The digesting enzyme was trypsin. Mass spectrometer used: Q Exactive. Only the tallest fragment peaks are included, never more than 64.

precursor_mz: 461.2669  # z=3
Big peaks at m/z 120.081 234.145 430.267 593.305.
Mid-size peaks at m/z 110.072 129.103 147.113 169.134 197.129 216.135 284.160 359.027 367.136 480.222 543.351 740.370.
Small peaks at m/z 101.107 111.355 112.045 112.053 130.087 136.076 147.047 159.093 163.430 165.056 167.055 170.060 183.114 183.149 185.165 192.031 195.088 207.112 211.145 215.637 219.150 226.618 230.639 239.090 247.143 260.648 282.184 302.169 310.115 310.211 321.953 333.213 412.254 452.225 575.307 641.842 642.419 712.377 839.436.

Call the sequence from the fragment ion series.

The 3+ precursor ion, m/z 461.2669, has neutral mass 1380.779 Da.

y ladder, starting at 19.018 for water plus a proton, read from the C-terminus:
y1 147.113: +128.095 = K
y2 234.145: +87.032 = S
y3 333.213: +99.068 = V
y4 430.267: +97.054 = P
y5 543.351: +113.084 = L/I
y6 642.419: +99.068 = V
Last y ion to MH+: 739.37 = a gap (residues unknown)

From the N-terminus, the b series, with one proton (1.007) as its origin:
b? 310.115: +309.108 = a gap (residues unknown)
b? 367.136: +57.021 = G
b? 480.222: +113.086 = L/I
b? 593.305: +113.083 = L/I
b? 740.370: +147.065 = F
b? 839.436: +99.066 = V

So far the sequence reads {309.108}GLLFVLPVSK, with masses in place of the unread parts. I and L are not distinguished.

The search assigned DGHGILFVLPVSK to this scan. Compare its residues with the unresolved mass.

DGH accounts for the 309.108 gap (calc. 309.107).
Total: 1380.777 Da calculated, 1380.779 Da from the precursor.

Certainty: 99%
Identified fragments:
ion	m/z
y1	147.113
y2	234.145
y3	333.213
y4	430.267
y4^2+	215.637
y5	543.351
y6	642.419
b3	310.115
b4	367.136
b5	480.222
b6	593.305
b7	740.370
b8	839.436
y1-H2O	129.103
y1-NH3	130.087
y2-H2O	216.135
y4-H2O	412.254
a5	452.225
a7	712.377
int. PV-CO	169.134
int. LP-CO	183.149
int. GH	195.088
int. PV	197.129
int. LP	211.145
int. FV-CO	219.150
int. FV	247.143
int. PVS	284.160
int. VLP	310.211
immonium K	101.107
immonium H	110.072
immonium F	120.081